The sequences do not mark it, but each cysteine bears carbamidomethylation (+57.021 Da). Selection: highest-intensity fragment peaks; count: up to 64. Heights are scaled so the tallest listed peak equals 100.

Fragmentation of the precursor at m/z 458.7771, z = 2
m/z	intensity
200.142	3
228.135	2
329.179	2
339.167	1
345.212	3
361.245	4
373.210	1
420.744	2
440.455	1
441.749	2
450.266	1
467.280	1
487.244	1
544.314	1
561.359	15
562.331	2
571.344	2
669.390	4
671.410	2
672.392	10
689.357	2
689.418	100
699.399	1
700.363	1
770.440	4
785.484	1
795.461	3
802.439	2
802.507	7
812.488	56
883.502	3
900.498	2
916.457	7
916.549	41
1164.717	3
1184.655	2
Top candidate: NIQK(lac)ITK
Est. probability: 75%
Also possible: none
Measured neutral mass: 915.540 Da
Marked peaks:
* 689.418 = y5
* 916.549 = p
* 561.359 = y4
* 672.392 = y5-NH3
* 802.507 = y6
* 669.390 = b5
* 770.440 = b6
* 361.245 = y3
* 200.142 = a2
* 345.212 = y5²⁺
* 671.410 = y5-H2O
* 228.135 = b2
* 329.179 = internal QK(lac)
* 339.167 = b3-NH3
* 450.266 = p-NH3²⁺
* 785.484 = y6-NH3

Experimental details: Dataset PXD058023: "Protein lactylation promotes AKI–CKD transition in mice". Material from Mus musculus was analysed. The sample: material: kidney. Cleavage enzyme: trypsin. Spectrometer: timsTOF Pro. Charge deconvolution was applied to those fragments whose charge was readable.